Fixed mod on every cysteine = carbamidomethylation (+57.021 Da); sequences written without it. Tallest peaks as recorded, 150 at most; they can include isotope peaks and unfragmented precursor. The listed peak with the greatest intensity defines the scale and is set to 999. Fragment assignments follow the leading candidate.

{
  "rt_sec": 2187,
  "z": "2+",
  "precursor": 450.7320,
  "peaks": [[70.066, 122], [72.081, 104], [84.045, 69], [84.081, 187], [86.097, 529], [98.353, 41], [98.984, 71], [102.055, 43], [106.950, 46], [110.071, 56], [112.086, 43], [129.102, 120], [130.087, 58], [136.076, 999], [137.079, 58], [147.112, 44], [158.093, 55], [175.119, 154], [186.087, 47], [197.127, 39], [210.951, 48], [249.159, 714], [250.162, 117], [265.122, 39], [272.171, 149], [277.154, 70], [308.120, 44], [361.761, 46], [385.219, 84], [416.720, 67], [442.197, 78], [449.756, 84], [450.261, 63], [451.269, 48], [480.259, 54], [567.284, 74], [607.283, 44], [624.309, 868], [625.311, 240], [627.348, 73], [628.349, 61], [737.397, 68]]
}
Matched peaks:
| m/z | ion |
|---|---|
| 175.119 | y1 +R |
| 480.259 | y4 +YAA |
| 567.284 | y5 +S |
| 624.309 | y6 +G |
| 737.397 | y7 +I |
| 277.154 | b2 +YI |
| 158.093 | y1-17 |
| 607.283 | y6-17 |
| 249.159 | a2 |
| 86.097 | immonium L/I |
| 112.086 | immonium R-17 |
| 136.076 | immonium Y |
| 137.079 | immonium Y M+1 |
| 250.162 | a2 M+1 |
| 625.311 | y6 M+1 |
Putative peptide: YIGSYAAR
Est. probability: 0.99
Molecular formula: C41H61N11O12
Theoretical neutral mass: 899.4501 Da
Precursor mass error: -0.7 ppm
Bonds covered: 5 of 7
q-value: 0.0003
Protein match: Acetate kinase (ackA, A0ABN3ZCA5)
Species: Bacillus atrophaeus
Precursor neutral mass: 899.449 Da

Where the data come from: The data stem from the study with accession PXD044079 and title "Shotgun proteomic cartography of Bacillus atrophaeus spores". Origin (species): Bacillus atrophaeus ATCC 9372. Experimental condition: strain: ATCC 9372; material: spores; extract: SDS-PAGE single band, trypsin digest. Enzymatic digestion was performed using trypsin. Acquired on Q Exactive HF.